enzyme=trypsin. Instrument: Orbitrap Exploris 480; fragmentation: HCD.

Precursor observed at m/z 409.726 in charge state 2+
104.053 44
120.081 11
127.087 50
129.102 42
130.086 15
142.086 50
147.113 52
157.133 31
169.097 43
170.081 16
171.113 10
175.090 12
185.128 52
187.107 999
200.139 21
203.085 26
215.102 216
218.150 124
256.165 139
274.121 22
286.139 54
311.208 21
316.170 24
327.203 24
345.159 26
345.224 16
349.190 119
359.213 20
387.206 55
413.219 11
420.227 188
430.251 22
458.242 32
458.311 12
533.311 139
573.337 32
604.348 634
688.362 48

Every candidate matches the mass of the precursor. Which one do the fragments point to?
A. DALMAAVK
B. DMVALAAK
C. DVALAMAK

C, peptide DVALAMAK. b and y ions matched in the spectrum: 1 for A, 2 for B and 8 for C.

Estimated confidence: 0.99
Ion assignments: 104.05 Imm-M | 129.10 y1-H2O | 130.09 y1-NH3 | 147.11 y1 | 157.13 int. AL-CO | 171.11 int. VA | 175.09 int. AM-CO | 185.13 int. AL | 187.11 a2 | 200.14 y2-H2O | 203.09 int. AM | 215.10 b2 | 218.15 y2 | 256.17 int. ALA | 274.12 int. AMA | 286.14 b3 | 316.17 int. LAM | 349.19 y3 | 387.21 int. ALAM | 420.23 y4 | 533.31 y5 | 604.35 y6